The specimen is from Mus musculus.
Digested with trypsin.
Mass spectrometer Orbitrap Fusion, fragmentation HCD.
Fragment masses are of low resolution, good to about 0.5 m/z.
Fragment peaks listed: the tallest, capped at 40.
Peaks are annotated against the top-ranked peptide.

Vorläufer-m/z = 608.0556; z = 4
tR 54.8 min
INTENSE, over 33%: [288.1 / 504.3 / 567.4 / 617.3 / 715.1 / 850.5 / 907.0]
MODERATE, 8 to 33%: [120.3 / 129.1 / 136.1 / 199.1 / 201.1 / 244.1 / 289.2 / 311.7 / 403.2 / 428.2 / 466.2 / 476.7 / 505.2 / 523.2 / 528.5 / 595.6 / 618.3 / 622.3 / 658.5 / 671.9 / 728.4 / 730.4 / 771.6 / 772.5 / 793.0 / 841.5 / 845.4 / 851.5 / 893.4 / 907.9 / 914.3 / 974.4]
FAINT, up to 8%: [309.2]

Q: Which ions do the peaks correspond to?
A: 850.5 = b15++, 288.1 = y2, 617.3 = y5, 504.3 = y4, 567.4 = b15+++, 907.0 = b16++, 715.1 = b19+++, 845.4 = y7, 618.3 = y5 isotope, 523.2 = b4, 728.4 = b13++, 622.3 = b5, 793.0 = b14++, 730.4 = y6, 671.9 = b12++, 974.4 = y8, 841.5 = b15-H2O++, 403.2 = y3, 311.7 = b5++, 914.3 = b7, 136.1 = Y immonium, 309.2 = y5++

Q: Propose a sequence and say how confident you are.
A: {"DNRHVYEGKDGAIEDIITDLR": "99%"}